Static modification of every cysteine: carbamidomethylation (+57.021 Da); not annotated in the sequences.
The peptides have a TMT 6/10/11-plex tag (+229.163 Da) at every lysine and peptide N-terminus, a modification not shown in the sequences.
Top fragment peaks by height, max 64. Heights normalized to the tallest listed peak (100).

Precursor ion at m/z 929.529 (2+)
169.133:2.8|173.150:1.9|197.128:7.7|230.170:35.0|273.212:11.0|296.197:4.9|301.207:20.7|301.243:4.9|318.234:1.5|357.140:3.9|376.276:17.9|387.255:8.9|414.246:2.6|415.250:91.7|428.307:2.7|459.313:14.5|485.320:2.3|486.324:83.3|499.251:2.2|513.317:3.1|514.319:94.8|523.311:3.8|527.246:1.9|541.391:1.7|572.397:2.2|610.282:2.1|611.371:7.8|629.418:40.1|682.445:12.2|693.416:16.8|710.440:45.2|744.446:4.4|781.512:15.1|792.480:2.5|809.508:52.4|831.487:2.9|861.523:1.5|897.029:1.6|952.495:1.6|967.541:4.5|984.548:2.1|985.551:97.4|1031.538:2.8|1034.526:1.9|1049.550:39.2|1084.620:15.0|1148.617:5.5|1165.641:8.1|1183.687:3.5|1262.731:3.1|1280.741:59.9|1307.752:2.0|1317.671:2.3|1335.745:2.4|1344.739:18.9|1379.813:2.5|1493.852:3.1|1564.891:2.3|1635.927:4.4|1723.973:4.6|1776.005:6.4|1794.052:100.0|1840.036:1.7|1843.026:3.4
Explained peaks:
376.276: y1+
523.311: y2+
693.416: y4+
952.495: y7+
1049.550: y8+
1148.617: y9+
1344.739: y11+
301.207: b1+
415.250: b2+
514.319: b3+
611.371: b4+
710.440: b5+
809.508: b6+
1165.641: b10+
1335.745: b12+
459.313: y2-CH4SO+
572.397: y3-CH4SO+
629.418: y4-CH4SO+
744.446: y5-CH4SO+
985.551: y8-CH4SO+
1031.538: y8-H2O+
1084.620: y9-CH4SO+
1183.687: y10-CH4SO+
1280.741: y11-CH4SO+
1379.813: y12-CH4SO+
1493.852: y13-CH4SO+
792.480: b6-NH3+
273.212: a1+
387.255: a2+
486.324: a3+
682.445: a5+
781.512: a6+
1307.752: a12+
169.133: int(VP-CO)
197.128: int(VP)
296.197: int(VPV)
357.140: int(PGSD)
527.246: int(PGSDGL)
230.170: whole tag
Call: ANVPVVPGSDGLM(+15.99)K 0.99
Formula: C76[13C]8H142N18[15N]2O24S | Monoisotopic mass: 1857.0436 Da | Intensity explained: 84% | Bonds covered: 10 of 13 | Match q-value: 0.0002 | Observed mass: 1857.043 Da

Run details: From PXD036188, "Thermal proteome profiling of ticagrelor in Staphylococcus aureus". Sample: Staphylococcus aureus. Experimental condition: tmt mix: ticagrelor doses and temperatures (2D thermal proteome profiling). Proteins were proteolysed with trypsin. The spectra were recorded on Q Exactive.